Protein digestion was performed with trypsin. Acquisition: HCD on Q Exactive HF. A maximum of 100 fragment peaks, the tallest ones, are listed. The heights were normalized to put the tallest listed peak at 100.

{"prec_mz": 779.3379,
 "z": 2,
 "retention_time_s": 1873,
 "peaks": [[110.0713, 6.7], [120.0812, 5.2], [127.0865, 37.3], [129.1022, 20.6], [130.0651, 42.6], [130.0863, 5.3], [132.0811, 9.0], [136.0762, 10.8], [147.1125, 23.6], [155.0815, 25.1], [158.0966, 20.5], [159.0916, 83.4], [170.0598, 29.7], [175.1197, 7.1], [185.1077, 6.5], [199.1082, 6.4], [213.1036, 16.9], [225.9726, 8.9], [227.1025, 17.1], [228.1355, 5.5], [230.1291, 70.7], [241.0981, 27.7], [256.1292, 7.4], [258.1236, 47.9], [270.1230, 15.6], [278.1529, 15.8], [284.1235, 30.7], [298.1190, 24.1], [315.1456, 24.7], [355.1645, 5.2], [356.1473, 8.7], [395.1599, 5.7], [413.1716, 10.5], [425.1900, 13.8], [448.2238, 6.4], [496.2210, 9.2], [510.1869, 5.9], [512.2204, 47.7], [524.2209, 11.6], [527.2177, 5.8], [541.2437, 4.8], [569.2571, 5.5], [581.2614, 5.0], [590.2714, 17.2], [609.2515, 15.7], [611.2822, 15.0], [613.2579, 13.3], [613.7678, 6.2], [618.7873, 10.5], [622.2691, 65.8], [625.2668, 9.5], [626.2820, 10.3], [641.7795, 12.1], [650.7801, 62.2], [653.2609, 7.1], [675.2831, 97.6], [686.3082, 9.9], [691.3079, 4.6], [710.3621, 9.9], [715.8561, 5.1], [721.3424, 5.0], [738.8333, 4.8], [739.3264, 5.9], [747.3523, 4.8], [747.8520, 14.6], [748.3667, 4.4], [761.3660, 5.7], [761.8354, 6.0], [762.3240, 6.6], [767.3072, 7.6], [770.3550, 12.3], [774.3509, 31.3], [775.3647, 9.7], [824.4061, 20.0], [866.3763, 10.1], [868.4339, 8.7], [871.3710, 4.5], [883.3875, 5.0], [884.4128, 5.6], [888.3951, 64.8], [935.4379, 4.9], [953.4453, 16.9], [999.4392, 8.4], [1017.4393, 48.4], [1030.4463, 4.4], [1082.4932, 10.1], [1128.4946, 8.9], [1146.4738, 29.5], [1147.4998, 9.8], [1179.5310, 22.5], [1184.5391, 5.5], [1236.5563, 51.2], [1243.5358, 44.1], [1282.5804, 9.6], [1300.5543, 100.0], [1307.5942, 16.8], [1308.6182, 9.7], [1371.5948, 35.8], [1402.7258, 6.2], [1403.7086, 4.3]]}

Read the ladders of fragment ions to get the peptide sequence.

The 2+ precursor ion, m/z 779.3379, has neutral mass 1556.661 Da.

We read the y series from the C-terminus, starting from water plus a proton (19.018):
y1 147.1125: +128.0947 = K
y2 278.1529: +131.0404 = M
y3 425.1900: +147.0371 = M(+15.99)
y4 512.2204: +87.0304 = S
y5 675.2831: +163.0627 = Y
y6 774.3509: +99.0678 = V
y7 888.3951: +114.0442 = N
y8 1017.4393: +129.0442 = E
y9 1146.4738: +129.0345 = E
y10 1243.5358: +97.0620 = P
y11 1300.5543: +57.0185 = G
y12 1371.5948: +71.0405 = A
Taking the last y ion from MH+ leaves 186.07 = W

The b-ion series, read from the N-terminus, with a start of 1.007 (one proton):
b2 258.1236: +257.1163 = a gap that may be A + W, or E + Q (this step gives no order)
b3 315.1456: +57.0220 = G
b5 541.2437: +226.0981 = a gap that may be E + P (this step gives no order)
b 883.3875: +342.1438 = a gap that this step does not resolve

WAGPEENVYSM[Oxidation]MK, calculated mass 1556.664 Da, is the peptide that was matched.

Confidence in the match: fairly high, 95%
Competing matches: WAGPEENVYSMM[Oxidation]K: very low, 5%
Peak assignments (top candidate): 147.1125: y1 | 278.1529: y2 | 425.1900: y3 | 512.2204: y4 | 675.2831: y5 | 774.3509: y6 | 888.3951: y7 | 1017.4393: y8 | 1146.4738: y9 | 1243.5358: y10 | 622.2691: y10^2+ | 1300.5543: y11 | 650.7801: y11^2+ | 1371.5948: y12 | 258.1236: b2 | 315.1456: b3 | 541.2437: b5 | 883.3875: b8 | 129.1022: y1-H2O | 130.0863: y1-NH3 | 448.2238: y4-CH4SO | 611.2822: y5-CH4SO | 871.3710: y7-NH3 | 953.4453: y8-CH4SO | 1179.5310: y10-CH4SO | 590.2714: y10-CH4SO^2+ | 613.2579: y10-H2O^2+ | 1236.5563: y11-CH4SO | 641.7795: y11-H2O^2+ | 1307.5942: y12-CH4SO | 767.3072: b7-NH3 | 866.3763: b8-NH3 | 230.1291: a2 | 127.0865: int GP-CO | 155.0815: int GP | 199.1082: int PE-CO | 227.1025: int PE | 284.1235: int GPE | 356.1473: int PEE | 569.2571: int PEENV | 136.0762: Y immonium | 159.0916: W immonium